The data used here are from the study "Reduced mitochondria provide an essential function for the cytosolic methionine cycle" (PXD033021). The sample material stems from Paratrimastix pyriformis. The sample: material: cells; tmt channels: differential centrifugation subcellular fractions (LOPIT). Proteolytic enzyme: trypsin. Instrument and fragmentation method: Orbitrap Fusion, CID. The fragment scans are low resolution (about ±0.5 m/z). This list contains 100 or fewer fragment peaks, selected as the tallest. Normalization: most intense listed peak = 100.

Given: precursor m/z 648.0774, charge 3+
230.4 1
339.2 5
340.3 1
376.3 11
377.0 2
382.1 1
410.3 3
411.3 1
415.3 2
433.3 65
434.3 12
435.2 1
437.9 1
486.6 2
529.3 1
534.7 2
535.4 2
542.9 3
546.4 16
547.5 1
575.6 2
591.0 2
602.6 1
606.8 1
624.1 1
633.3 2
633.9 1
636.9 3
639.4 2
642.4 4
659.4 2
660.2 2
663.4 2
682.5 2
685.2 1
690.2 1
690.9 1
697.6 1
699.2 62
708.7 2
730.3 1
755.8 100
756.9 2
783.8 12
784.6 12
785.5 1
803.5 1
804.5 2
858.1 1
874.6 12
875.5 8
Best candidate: (+229.16)-IFEALAPLQALLGK(+229.16)
P(correct): 99%
Theoretical neutral mass: 1941.2069 Da
Error: +1.8 ppm
Cleavages seen: 6 of 13
Protein match: Uncharacterized protein (PAPYR_1802, A0ABQ8US66)
Taxon: Paratrimastix pyriformis
Order not fixed by the main ion series: I1-A6, P7-L8, Q9-A10
Marked peaks: 376.3 is y1 | 415.3 is y2-H2O | 433.3 is y2 | 434.3 is y2 iso1 | 542.9 is b8²⁺ | 546.4 is y3 | 547.5 is y3 iso1 | 633.3 is b10-H2O²⁺ | 659.4 is y4 | 699.2 is b11²⁺ | 755.8 is b12²⁺ | 783.8 is b13²⁺ | 874.6 is b6 | 875.5 is b6 iso1